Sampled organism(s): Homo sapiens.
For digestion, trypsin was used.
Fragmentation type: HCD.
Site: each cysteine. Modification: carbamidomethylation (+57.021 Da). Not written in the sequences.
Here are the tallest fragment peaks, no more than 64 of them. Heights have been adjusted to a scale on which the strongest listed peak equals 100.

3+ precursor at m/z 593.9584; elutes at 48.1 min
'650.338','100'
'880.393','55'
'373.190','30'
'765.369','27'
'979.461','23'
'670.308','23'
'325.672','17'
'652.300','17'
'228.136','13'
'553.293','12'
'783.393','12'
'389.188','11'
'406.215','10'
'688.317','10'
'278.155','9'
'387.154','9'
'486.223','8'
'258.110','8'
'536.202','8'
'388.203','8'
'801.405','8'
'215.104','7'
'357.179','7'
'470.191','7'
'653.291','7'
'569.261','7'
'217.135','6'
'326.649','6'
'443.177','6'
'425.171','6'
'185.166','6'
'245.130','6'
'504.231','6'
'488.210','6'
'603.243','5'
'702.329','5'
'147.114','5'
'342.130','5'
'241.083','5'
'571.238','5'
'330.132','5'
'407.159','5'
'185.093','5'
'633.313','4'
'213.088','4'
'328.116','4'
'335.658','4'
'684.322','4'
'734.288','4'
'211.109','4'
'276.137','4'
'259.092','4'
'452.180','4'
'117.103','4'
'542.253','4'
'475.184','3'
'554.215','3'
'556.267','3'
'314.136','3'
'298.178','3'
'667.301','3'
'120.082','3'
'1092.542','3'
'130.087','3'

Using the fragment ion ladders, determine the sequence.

The precursor has m/z 593.9584 and charge 3+, which gives a neutral mass of 1778.853 Da.

y ions read from the C-terminal end; the starting point is water plus a proton (19.018):
y1 147.114: +128.096 = K
y2 278.155: +131.041 = M
y3 406.215: +128.060 = Q
y5 650.338: +244.123 = perhaps F + P, or L/I + M (order unknown)
y6 765.369: +115.031 = D
y7 880.393: +115.024 = D
y8 979.461: +99.068 = V
y9 1092.542: +113.081 = L/I
MH+ exceeds the last y ion by 687.32, corresponding to an unread stretch

The b series goes from the N-terminus, and its starting value is a proton (1.007):
b2 228.136: +227.129 = perhaps A + R, or L/I + N, or Q + V (order unknown)
b3 357.179: +129.043 = E
b4 486.223: +129.044 = E
b6 688.317: +202.094 = perhaps A + M, or T + T (order unknown)
b7 801.405: +113.088 = L/I

Result: [227.129 Da]EE[202.094 Da]LVDD[244.123 Da]QMK, incomplete where a mass is shown. L is written for L/I.

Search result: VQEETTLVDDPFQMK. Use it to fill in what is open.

VQ accounts for the 227.129 gap (calc. 227.127).
TT accounts for the 202.094 gap (calc. 202.095).
PF accounts for the 244.123 gap (calc. 244.121).
Peptide mass: 1778.840 Da (calculated).

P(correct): 99%
Explained peaks: 147.114 is y1, 278.155 is y2, 406.215 is y3, 650.338 is y5, 325.672 is y5^2, 765.369 is y6, 880.393 is y7, 979.461 is y8, 1092.542 is y9, 228.136 is b2, 357.179 is b3, 486.223 is b4, 688.317 is b6, 801.405 is b7, 130.087 is y1-17, 388.203 is y3-18, 389.188 is y3-17, 633.313 is y5-17, 211.109 is b2-17, 569.261 is b5-18, 670.308 is b6-18, 783.393 is b7-18, 185.093 is internal DP-28, 213.088 is internal DP, 215.104 is internal VD, 217.135 is internal PF-28, 241.083 is internal EE-18, 245.130 is internal PF, 258.110 is internal QE, 259.092 is internal EE, 276.137 is internal FQ, 328.116 is internal DDP, 330.132 is internal VDD, 373.190 is internal PFQ, 387.154 is internal QEE, 475.184 is internal DDPF, 504.231 is internal PFQM, 120.082 is imm(F)